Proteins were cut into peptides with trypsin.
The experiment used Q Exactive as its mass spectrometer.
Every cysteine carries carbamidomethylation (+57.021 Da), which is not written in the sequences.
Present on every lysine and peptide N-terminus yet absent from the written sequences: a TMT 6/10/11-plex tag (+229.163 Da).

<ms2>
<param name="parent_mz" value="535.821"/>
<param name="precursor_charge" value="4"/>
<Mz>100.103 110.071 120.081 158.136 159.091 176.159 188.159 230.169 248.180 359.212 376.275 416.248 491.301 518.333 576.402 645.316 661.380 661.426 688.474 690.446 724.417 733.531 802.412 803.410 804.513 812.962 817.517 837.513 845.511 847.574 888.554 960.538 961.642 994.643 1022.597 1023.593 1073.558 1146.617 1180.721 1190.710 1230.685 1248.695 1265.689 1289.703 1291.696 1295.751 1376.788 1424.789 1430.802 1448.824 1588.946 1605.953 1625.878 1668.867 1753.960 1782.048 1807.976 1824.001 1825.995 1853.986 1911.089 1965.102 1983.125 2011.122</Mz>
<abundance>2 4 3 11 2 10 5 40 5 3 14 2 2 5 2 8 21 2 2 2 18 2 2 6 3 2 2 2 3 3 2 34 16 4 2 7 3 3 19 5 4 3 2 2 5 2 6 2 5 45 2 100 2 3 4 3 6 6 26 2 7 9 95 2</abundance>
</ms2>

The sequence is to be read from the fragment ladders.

Given a precursor m/z of 535.821 and a charge of 4+, the neutral mass equals 2139.255 Da.

Reading from the C-terminal end, the y series starts at water plus a proton (19.018):
y1 376.275: +357.257 = K(+229.16)
y2 733.531: +357.256 = K(+229.16)
y3 847.574: +114.043 = N
y4 994.643: +147.069 = F
y5 1180.721: +186.078 = W
y6 1295.751: +115.030 = D
y7 1424.789: +129.038 = E
y8 1782.048: +357.259 = K(+229.16)
Last y ion to whole peptide (MH+): 358.21 = E with the terminal +229.16

b ladder from the N-terminus, baseline proton = 1.007:
b1 359.212: +358.205 = E with the terminal +229.16
b3 845.511: +486.299 = a gap, perhaps E + K(+229.16)
b4 960.538: +115.027 = D
b5 1146.617: +186.079 = W

For the matched peptide, EKEDWFNKK, the calculated mass is 2139.250 Da.

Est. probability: 99%
What each peak is: [(120.08, "imm. F"), (159.09, "imm. W"), (230.17, "intact tag"), (359.21, "b1"), (376.28, "y1"), (688.47, "a2"), (733.53, "y2"), (817.52, "a3"), (845.51, "b3"), (847.57, "y3"), (960.54, "b4"), (994.64, "y4"), (1146.62, "b5"), (1180.72, "y5"), (1295.75, "y6"), (1424.79, "y7"), (1782.05, "y8")]